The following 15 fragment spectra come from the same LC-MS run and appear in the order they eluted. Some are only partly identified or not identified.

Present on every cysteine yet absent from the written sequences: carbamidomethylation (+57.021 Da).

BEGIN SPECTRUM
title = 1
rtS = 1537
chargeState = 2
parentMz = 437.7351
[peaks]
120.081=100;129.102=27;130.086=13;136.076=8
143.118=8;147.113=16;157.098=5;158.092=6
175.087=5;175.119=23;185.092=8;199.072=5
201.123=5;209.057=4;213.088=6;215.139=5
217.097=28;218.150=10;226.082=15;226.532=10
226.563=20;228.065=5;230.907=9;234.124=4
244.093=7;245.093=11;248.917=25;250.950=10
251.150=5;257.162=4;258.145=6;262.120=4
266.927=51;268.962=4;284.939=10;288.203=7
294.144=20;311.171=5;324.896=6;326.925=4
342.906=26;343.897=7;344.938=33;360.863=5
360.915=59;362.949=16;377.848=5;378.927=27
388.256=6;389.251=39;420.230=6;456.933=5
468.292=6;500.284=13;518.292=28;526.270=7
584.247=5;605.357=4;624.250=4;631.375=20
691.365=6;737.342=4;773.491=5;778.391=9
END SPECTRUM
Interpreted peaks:
m/z 175.119: y1 +R
m/z 288.203: y2 +L
m/z 389.251: y3 +T
m/z 518.292: y4 +E
m/z 631.375: y5 +L
m/z 244.093: b2 +EN
m/z 158.092: y1-NH3
m/z 500.284: y4-H2O
m/z 226.082: b2-H2O
ID: ENLETLR
Estimated confidence: confident
Monoisotopic mass: 873.4556 Da | Backbone bonds with an ion: 5 of 6 | Measured neutral mass: 873.456 Da | Stretches of unproven order: E1-N2

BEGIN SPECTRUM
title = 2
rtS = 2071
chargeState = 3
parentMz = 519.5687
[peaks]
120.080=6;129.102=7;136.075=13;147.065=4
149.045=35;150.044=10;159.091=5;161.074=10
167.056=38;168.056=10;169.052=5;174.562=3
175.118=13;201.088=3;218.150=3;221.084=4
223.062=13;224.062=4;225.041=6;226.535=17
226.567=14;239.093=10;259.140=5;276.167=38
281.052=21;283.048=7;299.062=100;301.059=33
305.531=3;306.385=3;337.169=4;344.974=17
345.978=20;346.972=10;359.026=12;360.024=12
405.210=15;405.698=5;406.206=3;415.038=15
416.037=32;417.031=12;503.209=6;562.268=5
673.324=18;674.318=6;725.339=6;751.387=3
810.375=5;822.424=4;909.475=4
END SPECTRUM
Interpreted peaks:
m/z 175.118: y1 +R
m/z 276.167: y2 +T
m/z 673.324: y6
m/z 337.169: y6 2+
m/z 810.375: y7 +H
m/z 405.698: y7 2+
m/z 259.140: y2-NH3
m/z 161.074: a2
m/z 159.091: immonium W
ID: GMSDVAWHPDNATR
Estimated confidence: probable
Monoisotopic mass: 1555.6838 Da | Backbone bonds with an ion: 4 of 13 | Measured neutral mass: 1555.684 Da | Stretches of unproven order: G1-W7, P9-A12

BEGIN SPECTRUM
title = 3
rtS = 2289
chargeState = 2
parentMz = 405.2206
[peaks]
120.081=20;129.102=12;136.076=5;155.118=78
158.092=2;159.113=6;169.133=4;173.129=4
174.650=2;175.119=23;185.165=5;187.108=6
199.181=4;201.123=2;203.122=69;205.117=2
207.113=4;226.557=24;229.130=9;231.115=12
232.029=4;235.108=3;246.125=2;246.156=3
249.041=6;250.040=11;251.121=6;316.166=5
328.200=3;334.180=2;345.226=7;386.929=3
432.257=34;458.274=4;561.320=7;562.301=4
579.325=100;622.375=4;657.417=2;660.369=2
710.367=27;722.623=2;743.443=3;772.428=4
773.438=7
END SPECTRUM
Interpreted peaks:
m/z 175.119: y1 +R
m/z 246.156: y2 +A
m/z 345.226: y3 +V
m/z 432.257: y4 +S
m/z 579.325: y5 +F
m/z 710.367: y6 +M
m/z 231.115: b2 +VM
m/z 158.092: y1-NH3
m/z 229.130: y2-NH3
m/z 328.200: y3-NH3
m/z 561.320: y5-H2O
m/z 562.301: y5-NH3
m/z 203.122: a2
m/z 159.113: SV-CO internal
m/z 187.108: SV internal
m/z 207.113: FS-CO internal
m/z 235.108: FS internal
m/z 120.081: immonium F
ID: VMFSVAR
Estimated confidence: confident
Monoisotopic mass: 808.4265 Da | Backbone bonds with an ion: 6 of 6 | Measured neutral mass: 808.427 Da | Stretches of unproven order: none

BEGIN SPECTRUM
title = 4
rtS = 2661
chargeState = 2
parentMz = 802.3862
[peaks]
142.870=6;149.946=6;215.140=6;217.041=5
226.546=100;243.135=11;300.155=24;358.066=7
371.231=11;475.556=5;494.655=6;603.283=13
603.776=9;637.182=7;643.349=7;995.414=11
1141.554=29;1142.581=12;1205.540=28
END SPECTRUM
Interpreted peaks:
m/z 995.414: y8
m/z 1205.540: y10 +PL
m/z 603.283: y10 2+
m/z 243.135: b2 +LE
m/z 300.155: b3 +G
m/z 1141.554: y10-CH4SO
m/z 215.140: a2
ID: LEGVPLGM[Oxidation]EEETQR
Estimated confidence: probable
Monoisotopic mass: 1602.7559 Da | Backbone bonds with an ion: 4 of 13 | Measured neutral mass: 1602.758 Da | Stretches of unproven order: L1-E2, P5-L6, G7-R14

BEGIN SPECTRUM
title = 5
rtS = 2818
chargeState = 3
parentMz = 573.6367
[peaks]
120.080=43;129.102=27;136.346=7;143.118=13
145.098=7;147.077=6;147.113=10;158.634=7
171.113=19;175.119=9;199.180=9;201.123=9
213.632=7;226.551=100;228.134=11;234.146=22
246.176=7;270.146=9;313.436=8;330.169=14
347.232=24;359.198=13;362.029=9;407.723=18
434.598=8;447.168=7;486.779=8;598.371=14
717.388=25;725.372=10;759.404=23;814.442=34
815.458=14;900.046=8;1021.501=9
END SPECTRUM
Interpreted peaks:
m/z 147.113: y1 +K
m/z 717.388: y8
m/z 359.198: y8 2+
m/z 814.442: y9 +P
m/z 407.723: y9 2+
m/z 330.169: b3 +TEV
m/z 129.102: y1-H2O
m/z 120.080: immonium F
ID: TEVSLEFVPPSGSGGKK
Estimated confidence: probable
Monoisotopic mass: 1717.8887 Da | Backbone bonds with an ion: 4 of 16 | Measured neutral mass: 1717.888 Da | Stretches of unproven order: T1-V3, S4-V8, P10-K16

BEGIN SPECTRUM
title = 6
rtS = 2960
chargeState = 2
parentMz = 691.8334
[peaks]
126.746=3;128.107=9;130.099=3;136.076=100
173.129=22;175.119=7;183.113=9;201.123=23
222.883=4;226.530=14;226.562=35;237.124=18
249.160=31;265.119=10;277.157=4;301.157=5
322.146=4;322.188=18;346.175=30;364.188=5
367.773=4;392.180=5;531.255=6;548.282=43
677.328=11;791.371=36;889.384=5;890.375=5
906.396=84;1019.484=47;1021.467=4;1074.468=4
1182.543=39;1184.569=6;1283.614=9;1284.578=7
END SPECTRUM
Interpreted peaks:
m/z 175.119: y1 +R
m/z 322.188: y2 +F
m/z 548.282: y4 +PE
m/z 677.328: y5 +E
m/z 791.371: y6 +N
m/z 906.396: y7 +D
m/z 1019.484: y8 +I
m/z 1182.543: y9 +Y
m/z 201.123: b2 +VT
m/z 364.188: b3 +Y
m/z 531.255: y4-NH3
m/z 183.113: b2-H2O
m/z 346.175: b3-H2O
m/z 173.129: a2
m/z 237.124: TY-CO internal
m/z 249.160: YI-CO internal
m/z 265.119: TY internal
m/z 277.157: YI internal
m/z 392.180: YID internal
m/z 136.076: immonium Y
ID: VTYIDNEPEFR
Estimated confidence: confident
Monoisotopic mass: 1381.6514 Da | Backbone bonds with an ion: 8 of 10 | Measured neutral mass: 1381.652 Da | Stretches of unproven order: V1-T2, P8-E9

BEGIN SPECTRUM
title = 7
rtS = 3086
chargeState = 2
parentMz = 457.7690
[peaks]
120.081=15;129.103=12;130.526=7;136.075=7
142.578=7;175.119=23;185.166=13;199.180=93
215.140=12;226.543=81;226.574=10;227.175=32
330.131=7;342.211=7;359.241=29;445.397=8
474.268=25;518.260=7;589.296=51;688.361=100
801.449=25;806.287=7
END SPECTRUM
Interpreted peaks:
m/z 175.119: y1 +R
m/z 359.241: y3 +IA
m/z 474.268: y4 +D
m/z 589.296: y5 +D
m/z 688.361: y6 +V
m/z 801.449: y7 +L
m/z 227.175: b2 +LL
m/z 342.211: y3-NH3
m/z 199.180: a2
m/z 330.131: VDD internal
ID: LLVDDIAR
Estimated confidence: confident
Monoisotopic mass: 913.5233 Da | Backbone bonds with an ion: 6 of 7 | Measured neutral mass: 913.523 Da | Stretches of unproven order: I6-A7

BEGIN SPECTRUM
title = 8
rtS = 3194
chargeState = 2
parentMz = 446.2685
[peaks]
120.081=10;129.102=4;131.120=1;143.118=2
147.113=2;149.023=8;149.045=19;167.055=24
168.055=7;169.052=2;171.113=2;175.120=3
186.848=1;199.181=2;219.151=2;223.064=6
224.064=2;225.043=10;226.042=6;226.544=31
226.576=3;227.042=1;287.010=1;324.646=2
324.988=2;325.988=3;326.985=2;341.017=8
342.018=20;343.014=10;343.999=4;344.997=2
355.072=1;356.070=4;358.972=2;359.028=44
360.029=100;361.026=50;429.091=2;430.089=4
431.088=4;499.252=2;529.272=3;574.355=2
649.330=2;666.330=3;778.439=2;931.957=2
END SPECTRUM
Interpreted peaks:
m/z 147.113: y1 +K
m/z 574.355: y6
m/z 778.439: y8 +GF
m/z 171.113: b2 +LG
m/z 129.102: y1-H2O
m/z 143.118: a2
m/z 120.081: immonium F
ID: LGFVGLSAK
Estimated confidence: probable
Monoisotopic mass: 890.5226 Da | Backbone bonds with an ion: 4 of 8 | Measured neutral mass: 890.522 Da | Stretches of unproven order: V4-A8

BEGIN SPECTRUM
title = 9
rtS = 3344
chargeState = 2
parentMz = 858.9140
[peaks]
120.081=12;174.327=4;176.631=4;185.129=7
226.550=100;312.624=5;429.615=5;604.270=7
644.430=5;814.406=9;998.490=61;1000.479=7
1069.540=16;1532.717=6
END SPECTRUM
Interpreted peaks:
m/z 604.270: y6
m/z 814.406: y8 +PI
m/z 998.490: y10 +PS
m/z 1069.540: y11 +A
m/z 1532.717: y15
m/z 185.129: b2 +IA
m/z 1000.479: b10
m/z 120.081: immonium F
ID: IAFDNSAPSPIGEDAGR
Estimated confidence: probable
Monoisotopic mass: 1715.8115 Da | Backbone bonds with an ion: 6 of 16 | Measured neutral mass: 1715.813 Da | Stretches of unproven order: I1-A2, F3-S6, P8-S9, G12-R17

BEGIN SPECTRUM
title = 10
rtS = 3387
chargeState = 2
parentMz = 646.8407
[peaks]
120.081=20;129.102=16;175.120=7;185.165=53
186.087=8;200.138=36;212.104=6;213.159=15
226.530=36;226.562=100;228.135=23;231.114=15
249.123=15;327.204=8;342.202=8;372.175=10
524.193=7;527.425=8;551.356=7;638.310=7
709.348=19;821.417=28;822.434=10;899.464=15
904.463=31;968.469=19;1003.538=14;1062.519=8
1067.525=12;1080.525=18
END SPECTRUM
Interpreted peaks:
m/z 638.310: y6
m/z 709.348: y7 +A
m/z 822.434: y8 +I
m/z 1080.525: y10 +EE
m/z 213.159: b2 +VI
m/z 342.202: b3 +E
m/z 129.102: y1-H2O
m/z 1062.519: y10-H2O
m/z 185.165: a2
m/z 372.175: IEE internal
m/z 120.081: immonium F
ID: VIEEIAEGTFGK
Estimated confidence: probable
Monoisotopic mass: 1291.6660 Da | Backbone bonds with an ion: 5 of 11 | Measured neutral mass: 1291.667 Da | Stretches of unproven order: V1-I2, E7-K12

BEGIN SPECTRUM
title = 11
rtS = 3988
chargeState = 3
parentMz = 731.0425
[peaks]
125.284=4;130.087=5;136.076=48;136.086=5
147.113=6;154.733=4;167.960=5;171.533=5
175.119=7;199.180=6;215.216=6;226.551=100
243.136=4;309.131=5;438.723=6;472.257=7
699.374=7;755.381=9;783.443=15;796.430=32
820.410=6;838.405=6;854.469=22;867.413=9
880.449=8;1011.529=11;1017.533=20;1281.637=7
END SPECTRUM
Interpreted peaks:
m/z 175.119: y1 +R
m/z 472.257: y4 +PAE
m/z 699.374: y7 +GGL
m/z 796.430: y8 +P
m/z 1011.529: y10 +TN
m/z 783.443: b7
m/z 854.469: b8 +A
m/z 1017.533: b9 +Y
m/z 1281.637: b11 +YT
m/z 136.076: immonium Y
ID: RLDVAIDAYYTNPGGLPAER
Estimated confidence: probable
Monoisotopic mass: 2190.1069 Da | Backbone bonds with an ion: 9 of 19 | Measured neutral mass: 2190.106 Da | Stretches of unproven order: R1-D7, G14-L16, P17-E19

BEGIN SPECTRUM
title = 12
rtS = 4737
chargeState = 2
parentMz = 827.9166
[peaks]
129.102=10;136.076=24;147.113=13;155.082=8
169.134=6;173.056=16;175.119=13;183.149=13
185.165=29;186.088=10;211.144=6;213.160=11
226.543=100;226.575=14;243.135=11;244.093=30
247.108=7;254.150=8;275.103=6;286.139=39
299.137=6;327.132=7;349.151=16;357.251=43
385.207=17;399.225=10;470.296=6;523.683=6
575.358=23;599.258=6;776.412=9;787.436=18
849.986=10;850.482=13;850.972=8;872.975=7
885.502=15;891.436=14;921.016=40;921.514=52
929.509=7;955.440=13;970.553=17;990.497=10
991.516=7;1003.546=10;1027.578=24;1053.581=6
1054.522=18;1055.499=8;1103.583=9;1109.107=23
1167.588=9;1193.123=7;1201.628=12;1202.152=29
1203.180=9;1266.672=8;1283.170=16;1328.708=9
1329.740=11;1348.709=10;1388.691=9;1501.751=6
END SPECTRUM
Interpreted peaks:
m/z 175.119: y1 +R
m/z 599.258: y5
m/z 955.440: y8 +DQL
m/z 1167.588: y10 +LV
m/z 1266.672: y11 +V
m/z 776.412: y7-CH4SO
m/z 891.436: y8-CH4SO
m/z 1103.583: y10-CH4SO
m/z 1201.628: b11-H2O
m/z 136.076: immonium Y
ID: SFGPVLVDQLYGGM[Oxidation]R
Estimated confidence: probable
Monoisotopic mass: 1653.8185 Da | Backbone bonds with an ion: 5 of 14 | Measured neutral mass: 1653.819 Da | Stretches of unproven order: S1-P4, L6-V7, D8-L10, Y11-M14

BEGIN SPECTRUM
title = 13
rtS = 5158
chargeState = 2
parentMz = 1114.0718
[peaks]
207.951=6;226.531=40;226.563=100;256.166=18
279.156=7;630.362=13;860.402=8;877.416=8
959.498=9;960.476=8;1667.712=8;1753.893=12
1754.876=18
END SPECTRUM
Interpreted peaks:
m/z 630.362: y6
m/z 860.402: y8 +DD
m/z 959.498: y9 +V
m/z 1753.893: y17
m/z 256.166: b3 +ALA
ID: ALAAFPNGAQDLVVDDGEGVLR
Estimated confidence: possible
Measured neutral mass: 2226.129 Da

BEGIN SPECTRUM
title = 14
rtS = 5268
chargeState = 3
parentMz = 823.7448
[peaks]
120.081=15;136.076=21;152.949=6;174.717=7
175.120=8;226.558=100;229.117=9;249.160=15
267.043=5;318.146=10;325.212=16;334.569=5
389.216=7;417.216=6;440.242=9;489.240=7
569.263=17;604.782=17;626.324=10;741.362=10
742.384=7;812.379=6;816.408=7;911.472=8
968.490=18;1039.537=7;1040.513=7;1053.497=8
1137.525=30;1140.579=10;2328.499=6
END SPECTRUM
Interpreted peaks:
m/z 175.120: y1 +R
m/z 741.362: y7
m/z 911.472: y9 +GL
m/z 968.490: y10 +G
m/z 1039.537: y11 +A
m/z 1140.579: y12 +T
m/z 249.160: a2
m/z 318.146: PGY internal
m/z 417.216: PGYV internal
m/z 120.081: immonium F
m/z 136.076: immonium Y
ID: YIPGYVFFGDGITAGGLDASGVHR
Estimated confidence: probable
Monoisotopic mass: 2468.2125 Da | Backbone bonds with an ion: 6 of 23 | Measured neutral mass: 2468.213 Da | Stretches of unproven order: Y1-I12, G16-L17, D18-H23

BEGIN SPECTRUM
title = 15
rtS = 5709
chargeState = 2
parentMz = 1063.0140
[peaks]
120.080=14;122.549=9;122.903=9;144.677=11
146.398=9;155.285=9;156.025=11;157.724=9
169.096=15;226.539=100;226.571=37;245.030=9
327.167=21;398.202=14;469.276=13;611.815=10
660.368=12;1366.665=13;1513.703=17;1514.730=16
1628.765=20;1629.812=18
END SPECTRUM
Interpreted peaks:
m/z 660.368: y5
m/z 1628.765: y14
m/z 169.096: b2 +AP
m/z 327.167: b4 +TG
m/z 398.202: b5 +A
m/z 120.080: immonium F
ID: APTGAVGDSTFDAFQWDVLK
Estimated confidence: probable
Monoisotopic mass: 2124.0164 Da | Backbone bonds with an ion: 5 of 19 | Measured neutral mass: 2124.013 Da | Stretches of unproven order: A1-P2, T3-G4, G7-Q15, W16-K20

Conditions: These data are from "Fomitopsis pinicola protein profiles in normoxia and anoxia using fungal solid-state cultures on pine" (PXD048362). The sample was prepared from Fomitopsis pinicola. Digestion: trypsin. The instrument used was Orbitrap Exploris 480.